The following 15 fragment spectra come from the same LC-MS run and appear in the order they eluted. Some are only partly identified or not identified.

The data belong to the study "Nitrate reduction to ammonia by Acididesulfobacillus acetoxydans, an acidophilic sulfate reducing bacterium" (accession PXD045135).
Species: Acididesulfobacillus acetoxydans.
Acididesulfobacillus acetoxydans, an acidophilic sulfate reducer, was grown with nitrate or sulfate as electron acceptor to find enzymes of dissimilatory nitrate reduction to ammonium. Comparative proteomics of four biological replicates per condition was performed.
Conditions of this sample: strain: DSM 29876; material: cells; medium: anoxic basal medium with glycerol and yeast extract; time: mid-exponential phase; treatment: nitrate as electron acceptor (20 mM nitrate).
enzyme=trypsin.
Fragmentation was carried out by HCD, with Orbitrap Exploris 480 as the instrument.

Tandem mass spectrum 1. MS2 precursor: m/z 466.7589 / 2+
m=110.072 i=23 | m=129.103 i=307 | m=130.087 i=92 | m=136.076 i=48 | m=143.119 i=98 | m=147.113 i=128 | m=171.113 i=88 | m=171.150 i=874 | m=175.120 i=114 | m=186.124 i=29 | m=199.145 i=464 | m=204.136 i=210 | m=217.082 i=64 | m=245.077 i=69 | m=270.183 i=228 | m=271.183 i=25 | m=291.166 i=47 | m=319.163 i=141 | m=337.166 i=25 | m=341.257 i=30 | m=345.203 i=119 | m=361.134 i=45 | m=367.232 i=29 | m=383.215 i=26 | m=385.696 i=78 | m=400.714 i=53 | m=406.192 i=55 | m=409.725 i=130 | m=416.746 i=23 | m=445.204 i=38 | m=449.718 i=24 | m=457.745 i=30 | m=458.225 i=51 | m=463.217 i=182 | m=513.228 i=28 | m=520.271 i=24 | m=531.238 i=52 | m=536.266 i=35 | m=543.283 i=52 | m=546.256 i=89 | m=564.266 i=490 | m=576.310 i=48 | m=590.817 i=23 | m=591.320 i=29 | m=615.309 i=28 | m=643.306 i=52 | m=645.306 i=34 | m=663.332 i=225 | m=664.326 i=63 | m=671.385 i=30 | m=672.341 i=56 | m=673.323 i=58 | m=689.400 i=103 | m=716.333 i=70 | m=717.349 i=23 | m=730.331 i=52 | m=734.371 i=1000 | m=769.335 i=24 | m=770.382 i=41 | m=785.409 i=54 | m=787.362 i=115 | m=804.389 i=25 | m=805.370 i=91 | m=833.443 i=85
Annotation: none
Top hit: no reliable match

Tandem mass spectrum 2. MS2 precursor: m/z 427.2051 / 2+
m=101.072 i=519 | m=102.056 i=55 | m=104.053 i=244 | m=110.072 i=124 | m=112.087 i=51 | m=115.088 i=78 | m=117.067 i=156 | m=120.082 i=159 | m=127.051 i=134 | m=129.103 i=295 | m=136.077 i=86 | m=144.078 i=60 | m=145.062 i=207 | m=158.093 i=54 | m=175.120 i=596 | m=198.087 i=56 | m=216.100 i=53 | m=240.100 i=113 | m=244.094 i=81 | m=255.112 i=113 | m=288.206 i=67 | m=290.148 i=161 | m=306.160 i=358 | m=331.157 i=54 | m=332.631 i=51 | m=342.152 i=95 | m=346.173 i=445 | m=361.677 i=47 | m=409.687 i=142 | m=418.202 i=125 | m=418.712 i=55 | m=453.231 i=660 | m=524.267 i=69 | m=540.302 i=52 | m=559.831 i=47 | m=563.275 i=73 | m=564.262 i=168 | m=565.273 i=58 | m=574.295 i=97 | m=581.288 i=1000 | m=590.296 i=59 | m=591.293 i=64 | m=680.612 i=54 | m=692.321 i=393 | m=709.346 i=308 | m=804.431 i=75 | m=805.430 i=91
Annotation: none
Top hit: no confident match

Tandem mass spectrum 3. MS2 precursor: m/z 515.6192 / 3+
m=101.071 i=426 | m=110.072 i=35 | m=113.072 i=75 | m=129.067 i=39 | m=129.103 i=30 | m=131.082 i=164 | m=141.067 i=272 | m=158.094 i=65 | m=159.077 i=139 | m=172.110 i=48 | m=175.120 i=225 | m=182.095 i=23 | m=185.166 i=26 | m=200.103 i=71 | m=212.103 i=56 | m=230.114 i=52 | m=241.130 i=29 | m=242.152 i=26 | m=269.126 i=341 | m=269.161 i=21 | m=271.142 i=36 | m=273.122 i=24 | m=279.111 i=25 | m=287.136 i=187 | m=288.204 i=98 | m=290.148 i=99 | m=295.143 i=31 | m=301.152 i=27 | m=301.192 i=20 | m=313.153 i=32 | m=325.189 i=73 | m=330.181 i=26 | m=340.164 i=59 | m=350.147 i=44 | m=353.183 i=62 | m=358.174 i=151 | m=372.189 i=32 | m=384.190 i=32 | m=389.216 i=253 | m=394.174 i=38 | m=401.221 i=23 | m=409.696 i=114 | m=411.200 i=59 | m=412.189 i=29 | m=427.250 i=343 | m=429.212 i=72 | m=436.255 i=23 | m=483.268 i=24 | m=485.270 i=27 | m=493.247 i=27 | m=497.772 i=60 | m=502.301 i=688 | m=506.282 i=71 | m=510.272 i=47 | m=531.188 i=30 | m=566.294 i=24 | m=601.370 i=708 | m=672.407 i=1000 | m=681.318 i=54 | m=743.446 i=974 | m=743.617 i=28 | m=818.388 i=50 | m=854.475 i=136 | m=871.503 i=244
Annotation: none
Top hit: no reliable match
A peptide near this m/z would explain some peaks: GTQAAVLVDR (2+, m/z 515.29): b2 159.077, y1 175.120, b3 287.136, y2 290.148, b4 358.174, y3 389.216, b5 429.212, y4 502.301, y5 601.370, y6 672.407, y7 743.446, y8 871.503

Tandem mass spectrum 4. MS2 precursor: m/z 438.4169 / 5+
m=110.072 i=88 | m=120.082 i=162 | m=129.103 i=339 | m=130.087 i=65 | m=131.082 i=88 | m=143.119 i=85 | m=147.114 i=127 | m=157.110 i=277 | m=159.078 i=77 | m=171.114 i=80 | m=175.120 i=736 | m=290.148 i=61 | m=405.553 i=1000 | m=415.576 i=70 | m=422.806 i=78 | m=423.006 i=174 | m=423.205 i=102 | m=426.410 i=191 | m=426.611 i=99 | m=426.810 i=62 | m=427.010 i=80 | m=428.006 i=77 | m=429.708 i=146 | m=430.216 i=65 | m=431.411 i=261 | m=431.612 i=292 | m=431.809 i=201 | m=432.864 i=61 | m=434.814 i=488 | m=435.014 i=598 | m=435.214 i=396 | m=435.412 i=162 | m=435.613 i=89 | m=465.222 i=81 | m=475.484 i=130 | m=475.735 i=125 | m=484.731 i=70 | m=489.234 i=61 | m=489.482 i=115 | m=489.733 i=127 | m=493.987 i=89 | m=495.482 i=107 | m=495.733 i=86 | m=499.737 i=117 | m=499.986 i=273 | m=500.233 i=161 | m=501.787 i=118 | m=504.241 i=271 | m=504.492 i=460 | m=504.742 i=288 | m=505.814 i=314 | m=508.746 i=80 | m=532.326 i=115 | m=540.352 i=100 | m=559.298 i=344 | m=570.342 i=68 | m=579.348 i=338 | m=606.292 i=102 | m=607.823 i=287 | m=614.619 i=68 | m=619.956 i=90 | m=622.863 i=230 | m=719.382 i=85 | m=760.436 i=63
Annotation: none
Top hit: unassigned

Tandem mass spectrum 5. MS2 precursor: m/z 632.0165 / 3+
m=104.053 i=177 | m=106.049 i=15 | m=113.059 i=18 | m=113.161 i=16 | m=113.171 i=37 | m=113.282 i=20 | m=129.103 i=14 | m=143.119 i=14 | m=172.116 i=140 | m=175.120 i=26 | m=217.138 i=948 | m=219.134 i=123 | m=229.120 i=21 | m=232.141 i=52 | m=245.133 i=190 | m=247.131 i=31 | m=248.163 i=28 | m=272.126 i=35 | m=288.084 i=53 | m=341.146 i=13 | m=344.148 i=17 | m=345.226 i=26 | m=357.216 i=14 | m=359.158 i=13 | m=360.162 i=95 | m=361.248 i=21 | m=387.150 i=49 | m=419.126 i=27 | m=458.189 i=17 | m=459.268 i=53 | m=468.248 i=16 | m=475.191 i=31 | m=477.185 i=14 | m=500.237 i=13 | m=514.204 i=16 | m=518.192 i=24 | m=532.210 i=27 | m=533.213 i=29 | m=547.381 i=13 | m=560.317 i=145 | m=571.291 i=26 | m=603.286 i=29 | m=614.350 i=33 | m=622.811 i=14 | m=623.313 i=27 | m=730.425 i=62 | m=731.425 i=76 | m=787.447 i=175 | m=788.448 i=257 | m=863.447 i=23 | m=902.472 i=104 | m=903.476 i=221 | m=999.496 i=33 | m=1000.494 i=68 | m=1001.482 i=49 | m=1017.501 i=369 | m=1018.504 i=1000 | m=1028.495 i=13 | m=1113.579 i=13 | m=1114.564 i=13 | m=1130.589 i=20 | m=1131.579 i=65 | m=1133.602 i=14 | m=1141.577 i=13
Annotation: none
Top hit: unknown
A peptide near this m/z would explain some peaks: MIDDGVATNLGR (2+, m/z 631.32): y1 175.120, y2 232.141, b2 245.133, y3 345.226, b3 360.162, y4 459.268, b5 532.210, y5 560.317, y7 730.425, y8 787.447, y9 902.472, y10 1017.501

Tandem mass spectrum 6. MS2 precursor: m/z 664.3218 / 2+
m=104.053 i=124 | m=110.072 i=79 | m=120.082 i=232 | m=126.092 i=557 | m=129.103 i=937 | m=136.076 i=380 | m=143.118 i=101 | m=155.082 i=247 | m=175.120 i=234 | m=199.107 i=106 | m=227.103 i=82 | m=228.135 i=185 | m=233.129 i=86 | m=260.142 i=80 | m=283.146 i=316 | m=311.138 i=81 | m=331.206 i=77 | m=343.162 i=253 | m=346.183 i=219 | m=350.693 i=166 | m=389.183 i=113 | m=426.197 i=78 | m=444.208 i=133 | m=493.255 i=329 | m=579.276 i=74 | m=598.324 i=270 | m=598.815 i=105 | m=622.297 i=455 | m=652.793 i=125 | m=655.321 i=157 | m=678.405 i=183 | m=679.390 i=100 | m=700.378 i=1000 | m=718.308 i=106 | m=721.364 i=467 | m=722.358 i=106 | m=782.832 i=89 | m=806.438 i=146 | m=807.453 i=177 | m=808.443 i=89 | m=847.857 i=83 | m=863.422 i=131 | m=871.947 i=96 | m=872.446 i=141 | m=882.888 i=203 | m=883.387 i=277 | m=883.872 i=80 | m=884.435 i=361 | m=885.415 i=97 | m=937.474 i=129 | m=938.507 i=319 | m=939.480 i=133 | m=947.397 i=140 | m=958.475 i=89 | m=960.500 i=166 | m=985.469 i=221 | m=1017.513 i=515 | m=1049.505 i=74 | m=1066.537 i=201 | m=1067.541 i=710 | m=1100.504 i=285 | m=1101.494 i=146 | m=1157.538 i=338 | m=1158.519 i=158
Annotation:
| m/z | ion |
|---|---|
| 120.082 | immonium F |
| 126.092 | immonium K(ac)-NH3 |
| 136.076 | immonium Y |
| 143.118 | a1 |
| 175.120 | y1 |
| 228.135 | b2 |
| 343.162 | b3 |
| 346.183 | y4 |
| 426.197 | b4-H2O |
| 444.208 | b4 |
| 493.255 | y5 |
| 579.276 | y11++ |
| 622.297 | y6 |
| 655.321 | prec-H2O++ |
| 721.364 | y7 |
| 884.435 | y8 |
| 985.469 | y9 |
| 1100.504 | y10 |
| 1157.538 | y11 |
Top hit: K(+42.01)GDTYVEFGGGR (0.98)
Error: +6.5 ppm
Bonds covered: 9 of 11
Source protein: CO-methylating acetyl-CoA synthase (DEACI_1304, A0A8S0WGF2)
Taxon: Acididesulfobacillus acetoxydans
Residues whose order the peaks leave open: none

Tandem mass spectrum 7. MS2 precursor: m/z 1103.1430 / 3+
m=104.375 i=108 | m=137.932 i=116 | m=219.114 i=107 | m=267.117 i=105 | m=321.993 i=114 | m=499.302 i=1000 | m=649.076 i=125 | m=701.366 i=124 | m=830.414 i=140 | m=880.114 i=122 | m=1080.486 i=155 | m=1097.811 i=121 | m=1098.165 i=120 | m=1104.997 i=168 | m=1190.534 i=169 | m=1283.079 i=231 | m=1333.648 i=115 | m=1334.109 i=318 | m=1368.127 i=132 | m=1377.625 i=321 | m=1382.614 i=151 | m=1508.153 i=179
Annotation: none
Top hit: unknown

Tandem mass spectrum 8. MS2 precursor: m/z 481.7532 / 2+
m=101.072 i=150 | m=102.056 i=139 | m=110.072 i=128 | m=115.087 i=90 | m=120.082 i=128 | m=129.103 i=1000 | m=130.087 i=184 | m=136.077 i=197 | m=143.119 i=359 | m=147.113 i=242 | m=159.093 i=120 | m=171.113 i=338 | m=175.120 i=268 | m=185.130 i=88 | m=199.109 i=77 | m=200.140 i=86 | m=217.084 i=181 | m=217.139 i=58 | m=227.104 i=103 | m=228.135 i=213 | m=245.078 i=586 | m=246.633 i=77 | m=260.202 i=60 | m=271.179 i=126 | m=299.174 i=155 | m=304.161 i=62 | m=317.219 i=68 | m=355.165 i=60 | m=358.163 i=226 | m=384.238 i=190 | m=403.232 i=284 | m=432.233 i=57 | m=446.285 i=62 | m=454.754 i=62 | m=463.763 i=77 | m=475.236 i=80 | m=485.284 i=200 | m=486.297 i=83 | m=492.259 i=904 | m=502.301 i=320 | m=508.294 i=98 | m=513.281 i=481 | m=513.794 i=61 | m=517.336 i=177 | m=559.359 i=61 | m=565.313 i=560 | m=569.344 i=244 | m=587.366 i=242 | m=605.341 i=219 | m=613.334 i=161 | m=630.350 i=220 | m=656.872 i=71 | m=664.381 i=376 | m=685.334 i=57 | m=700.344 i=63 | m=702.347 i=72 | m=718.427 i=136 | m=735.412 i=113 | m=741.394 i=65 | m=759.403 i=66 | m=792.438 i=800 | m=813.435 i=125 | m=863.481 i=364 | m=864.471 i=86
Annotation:
| m/z | ion |
|---|---|
| 102.056 | immonium E |
| 136.077 | immonium Y |
| 175.120 | y1 |
| 217.084 | a2 |
| 245.078 | b2 |
| 246.633 | y4++ |
| 358.163 | b3 |
| 475.236 | y4-NH3 |
| 492.259 | y4 |
| 605.341 | y5 |
| 718.427 | y6 |
Top hit: DELIPYGR (0.65); something unlisted (0.35)
Further peaks fit a co-eluting peptide: VAGAVGFSVR (2+, m/z 481.78): b2 171.113, b3 228.135, b4 299.174, y4 508.294, y5 565.313, y6 664.381, y8 792.438, y9 863.481

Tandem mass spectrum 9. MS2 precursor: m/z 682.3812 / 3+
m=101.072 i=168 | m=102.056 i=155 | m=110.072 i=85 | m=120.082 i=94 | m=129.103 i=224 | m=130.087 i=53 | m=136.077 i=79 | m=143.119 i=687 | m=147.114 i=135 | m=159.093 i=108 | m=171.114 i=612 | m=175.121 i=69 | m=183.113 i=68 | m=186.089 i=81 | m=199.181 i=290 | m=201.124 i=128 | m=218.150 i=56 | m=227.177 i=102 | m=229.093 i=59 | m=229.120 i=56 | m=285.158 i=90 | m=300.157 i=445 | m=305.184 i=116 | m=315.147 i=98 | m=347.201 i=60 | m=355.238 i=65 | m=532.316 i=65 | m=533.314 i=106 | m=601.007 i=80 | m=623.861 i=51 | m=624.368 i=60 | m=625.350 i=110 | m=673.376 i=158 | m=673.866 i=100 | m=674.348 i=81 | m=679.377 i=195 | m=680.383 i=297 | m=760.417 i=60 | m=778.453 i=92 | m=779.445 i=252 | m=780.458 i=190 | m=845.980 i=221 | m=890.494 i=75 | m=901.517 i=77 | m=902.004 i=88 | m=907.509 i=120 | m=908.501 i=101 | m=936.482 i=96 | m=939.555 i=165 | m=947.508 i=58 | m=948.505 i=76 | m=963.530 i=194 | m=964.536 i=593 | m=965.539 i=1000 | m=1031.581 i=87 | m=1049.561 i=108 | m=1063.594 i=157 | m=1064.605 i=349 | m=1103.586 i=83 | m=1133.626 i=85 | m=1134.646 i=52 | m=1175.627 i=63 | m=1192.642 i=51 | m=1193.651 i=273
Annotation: none
Top hit: no reliable match

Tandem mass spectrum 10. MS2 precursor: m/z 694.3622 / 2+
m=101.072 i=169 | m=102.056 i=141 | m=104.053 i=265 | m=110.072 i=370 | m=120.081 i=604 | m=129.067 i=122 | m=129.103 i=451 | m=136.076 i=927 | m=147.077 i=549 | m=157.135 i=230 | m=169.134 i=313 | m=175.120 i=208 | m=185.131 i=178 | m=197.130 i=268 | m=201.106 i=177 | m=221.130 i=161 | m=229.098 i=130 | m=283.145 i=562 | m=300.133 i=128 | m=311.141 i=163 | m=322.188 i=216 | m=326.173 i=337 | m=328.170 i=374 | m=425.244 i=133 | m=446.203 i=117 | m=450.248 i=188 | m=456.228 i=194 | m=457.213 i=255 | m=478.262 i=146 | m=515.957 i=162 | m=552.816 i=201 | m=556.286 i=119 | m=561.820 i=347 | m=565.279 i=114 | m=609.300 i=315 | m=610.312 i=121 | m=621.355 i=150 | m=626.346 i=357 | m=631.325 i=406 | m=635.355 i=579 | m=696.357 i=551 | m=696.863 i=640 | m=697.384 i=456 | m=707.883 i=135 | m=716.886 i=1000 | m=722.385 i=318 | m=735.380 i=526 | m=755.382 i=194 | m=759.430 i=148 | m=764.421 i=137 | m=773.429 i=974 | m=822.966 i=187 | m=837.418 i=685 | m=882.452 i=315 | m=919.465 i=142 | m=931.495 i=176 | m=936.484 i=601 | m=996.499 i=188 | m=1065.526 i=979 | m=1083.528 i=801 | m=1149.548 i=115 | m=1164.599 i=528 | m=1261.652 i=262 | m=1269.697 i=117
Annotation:
| m/z | ion |
|---|---|
| 101.072 | a1 |
| 102.056 | immonium E |
| 175.120 | y1 |
| 556.286 | y5-H2O |
| 631.325 | y6 |
Top hit: QK(+42.01)GRASSGGREGR (0.55); something unlisted (0.45)

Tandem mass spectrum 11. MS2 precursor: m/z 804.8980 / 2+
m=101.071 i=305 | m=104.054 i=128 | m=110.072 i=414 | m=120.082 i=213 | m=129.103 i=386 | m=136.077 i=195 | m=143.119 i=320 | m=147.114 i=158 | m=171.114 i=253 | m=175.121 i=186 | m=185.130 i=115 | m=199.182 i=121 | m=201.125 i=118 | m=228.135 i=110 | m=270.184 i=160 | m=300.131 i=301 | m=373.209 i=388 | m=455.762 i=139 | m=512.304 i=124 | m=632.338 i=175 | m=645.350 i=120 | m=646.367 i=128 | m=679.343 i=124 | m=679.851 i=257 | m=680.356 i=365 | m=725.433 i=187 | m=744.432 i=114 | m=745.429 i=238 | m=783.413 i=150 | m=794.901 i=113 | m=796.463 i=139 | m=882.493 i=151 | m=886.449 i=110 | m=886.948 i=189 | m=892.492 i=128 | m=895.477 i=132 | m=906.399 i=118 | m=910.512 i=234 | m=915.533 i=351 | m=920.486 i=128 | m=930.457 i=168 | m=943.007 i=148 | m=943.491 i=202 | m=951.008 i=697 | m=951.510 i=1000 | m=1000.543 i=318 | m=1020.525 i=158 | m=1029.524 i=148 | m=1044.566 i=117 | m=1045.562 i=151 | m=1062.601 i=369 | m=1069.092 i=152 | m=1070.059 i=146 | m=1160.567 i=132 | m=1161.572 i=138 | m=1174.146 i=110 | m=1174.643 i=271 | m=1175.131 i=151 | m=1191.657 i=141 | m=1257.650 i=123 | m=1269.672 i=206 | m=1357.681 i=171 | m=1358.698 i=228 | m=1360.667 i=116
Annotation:
| m/z | ion |
|---|---|
| 120.082 | immonium F |
| 175.121 | y1 |
| 373.209 | y7++ |
| 632.338 | y6 |
| 745.429 | y7 |
| 915.533 | y9 |
| 1044.566 | y10-H2O |
| 1045.562 | y10-NH3 |
| 1062.601 | y10 |
| 1191.657 | y11 |
Top hit: SDNTEFGLISDVVGR (0.75); something unlisted (0.25)
Further peaks fit a co-eluting peptide: VRDLLQANIMDIVNKAEDPEK (3+, m/z 804.43): y1 147.114, b6 725.433, b8 910.512, y8 930.457, y9 1029.524, b11 1269.672

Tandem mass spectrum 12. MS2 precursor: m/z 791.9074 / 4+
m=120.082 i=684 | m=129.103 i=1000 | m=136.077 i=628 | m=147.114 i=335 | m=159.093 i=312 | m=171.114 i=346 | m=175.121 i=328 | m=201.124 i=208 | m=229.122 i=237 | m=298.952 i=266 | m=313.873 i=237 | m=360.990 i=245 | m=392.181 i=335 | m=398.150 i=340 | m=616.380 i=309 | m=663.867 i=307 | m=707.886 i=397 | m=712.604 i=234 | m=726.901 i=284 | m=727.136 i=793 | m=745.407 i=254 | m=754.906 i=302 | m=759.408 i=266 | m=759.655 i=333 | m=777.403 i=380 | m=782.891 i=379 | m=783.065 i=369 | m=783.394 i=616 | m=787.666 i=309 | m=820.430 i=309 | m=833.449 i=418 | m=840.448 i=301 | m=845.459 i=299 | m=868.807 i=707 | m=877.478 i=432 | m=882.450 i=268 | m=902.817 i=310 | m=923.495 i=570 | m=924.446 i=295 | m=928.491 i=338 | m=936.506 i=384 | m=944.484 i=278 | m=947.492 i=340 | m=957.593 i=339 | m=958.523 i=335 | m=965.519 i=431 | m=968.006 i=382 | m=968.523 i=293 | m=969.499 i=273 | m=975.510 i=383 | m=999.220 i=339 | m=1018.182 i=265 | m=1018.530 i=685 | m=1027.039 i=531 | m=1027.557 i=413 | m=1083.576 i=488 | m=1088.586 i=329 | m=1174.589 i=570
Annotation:
| m/z | ion |
|---|---|
| 120.082 | immonium F |
| 136.077 | immonium Y |
| 175.121 | y1 |
| 398.150 | b3 |
| 663.867 | y10++ |
| 820.430 | y13++ |
| 868.807 | y22+++ |
| 928.491 | y7 |
| 1018.530 | y17-NH3++ |
| 1027.039 | y17++ |
| 1083.576 | y18++ |
Top hit: MEHYPQNVLGDKLSPELRETLQTYFR (0.90)
Error: +7.7 ppm
Bonds covered: 8 of 25
Source protein: Homeodomain-like (DEACI_4029, A0A8S0XD72)
Taxon: Acididesulfobacillus acetoxydans
Residues whose order the peaks leave open: M1-H3, P5-V8, G10-L13, S14-E16, L17-E19, T20-F25

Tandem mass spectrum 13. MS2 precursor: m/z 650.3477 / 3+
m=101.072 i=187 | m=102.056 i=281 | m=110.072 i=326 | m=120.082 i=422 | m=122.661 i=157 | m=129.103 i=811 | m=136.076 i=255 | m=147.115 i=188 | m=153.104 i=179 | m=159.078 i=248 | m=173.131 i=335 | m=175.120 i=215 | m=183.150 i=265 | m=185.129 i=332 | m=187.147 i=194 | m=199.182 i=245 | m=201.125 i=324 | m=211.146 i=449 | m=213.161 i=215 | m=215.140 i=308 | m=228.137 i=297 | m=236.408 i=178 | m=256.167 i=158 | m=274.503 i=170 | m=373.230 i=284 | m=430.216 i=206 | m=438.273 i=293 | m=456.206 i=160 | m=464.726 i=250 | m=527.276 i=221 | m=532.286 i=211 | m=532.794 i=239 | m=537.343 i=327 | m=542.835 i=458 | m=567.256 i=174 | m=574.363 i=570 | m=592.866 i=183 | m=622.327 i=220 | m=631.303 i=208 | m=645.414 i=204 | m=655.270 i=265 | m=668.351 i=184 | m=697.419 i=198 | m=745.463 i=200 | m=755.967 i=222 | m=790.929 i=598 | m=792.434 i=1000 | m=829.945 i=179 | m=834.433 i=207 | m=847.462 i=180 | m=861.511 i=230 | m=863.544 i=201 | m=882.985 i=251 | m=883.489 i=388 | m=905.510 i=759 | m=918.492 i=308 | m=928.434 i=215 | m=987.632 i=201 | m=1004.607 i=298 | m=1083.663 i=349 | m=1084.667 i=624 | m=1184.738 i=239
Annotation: none
Top hit: not identified

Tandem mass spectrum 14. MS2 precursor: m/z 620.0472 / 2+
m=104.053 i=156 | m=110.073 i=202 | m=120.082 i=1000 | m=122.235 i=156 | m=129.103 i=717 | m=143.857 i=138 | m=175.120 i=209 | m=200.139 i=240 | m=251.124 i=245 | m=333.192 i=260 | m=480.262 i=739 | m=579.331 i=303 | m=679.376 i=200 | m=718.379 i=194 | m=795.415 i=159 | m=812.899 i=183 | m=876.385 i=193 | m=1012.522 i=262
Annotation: none
Top hit: no reliable match

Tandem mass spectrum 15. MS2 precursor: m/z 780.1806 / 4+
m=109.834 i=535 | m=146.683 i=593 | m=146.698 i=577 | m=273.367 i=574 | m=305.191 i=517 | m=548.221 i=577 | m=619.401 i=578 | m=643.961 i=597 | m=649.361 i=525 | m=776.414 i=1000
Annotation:
| m/z | ion |
|---|---|
| 649.361 | b12++ |
| 776.414 | y15++ |
Top hit: VWRSGIGIDKQGRIIYAAGDSLTAETLAR (0.30); something unlisted (0.70)